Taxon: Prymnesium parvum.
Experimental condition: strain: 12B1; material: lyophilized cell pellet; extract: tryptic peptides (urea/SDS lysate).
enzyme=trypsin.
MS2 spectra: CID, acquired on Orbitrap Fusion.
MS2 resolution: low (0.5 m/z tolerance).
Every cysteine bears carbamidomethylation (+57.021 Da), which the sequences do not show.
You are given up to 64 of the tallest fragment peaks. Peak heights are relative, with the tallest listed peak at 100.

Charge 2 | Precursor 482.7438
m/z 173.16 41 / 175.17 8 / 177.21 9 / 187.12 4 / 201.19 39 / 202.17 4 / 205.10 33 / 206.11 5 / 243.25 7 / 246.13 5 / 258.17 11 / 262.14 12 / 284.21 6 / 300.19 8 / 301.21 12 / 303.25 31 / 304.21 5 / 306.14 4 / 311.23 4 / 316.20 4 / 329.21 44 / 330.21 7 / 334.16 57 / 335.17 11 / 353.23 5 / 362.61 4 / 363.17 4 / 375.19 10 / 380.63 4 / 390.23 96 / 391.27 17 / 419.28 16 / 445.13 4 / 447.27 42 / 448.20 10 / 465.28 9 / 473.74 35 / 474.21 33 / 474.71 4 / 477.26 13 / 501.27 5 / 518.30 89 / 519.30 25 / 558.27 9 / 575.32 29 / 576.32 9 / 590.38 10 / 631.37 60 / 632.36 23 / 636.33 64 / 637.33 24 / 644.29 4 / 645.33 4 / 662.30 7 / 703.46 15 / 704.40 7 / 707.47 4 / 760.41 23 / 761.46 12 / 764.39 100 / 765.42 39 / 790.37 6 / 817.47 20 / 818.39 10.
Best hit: FGELQSGAR [near certain, 99%]
PTMs: none
Formula: C41H65N13O14
Calculated monoisotopic mass: 963.4774 Da
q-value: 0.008
Species: Prymnesium parvum
Fragment ions: 175.17 y1 | 177.21 a2 | 187.12 b2-H2O | 205.10 b2 | 246.13 y2 | 303.25 y3 | 306.14 a3 | 334.16 b3 | 390.23 y4 | 391.27 y4 iso1 | 419.28 a4 | 447.27 b4 | 448.20 b4 iso1 | 473.74 parent-H2O^2+ | 501.27 y5-NH3 | 518.30 y5 | 519.30 y5 iso1 | 558.27 b5-NH3 | 575.32 b5 | 576.32 b5 iso1 | 631.37 y6 | 632.36 y6 iso1 | 644.29 b6-H2O | 645.33 b6-NH3 | 662.30 b6 | 760.41 y7 | 761.46 y7 iso1 | 790.37 b8 | 817.47 y8 | 818.39 y8 iso1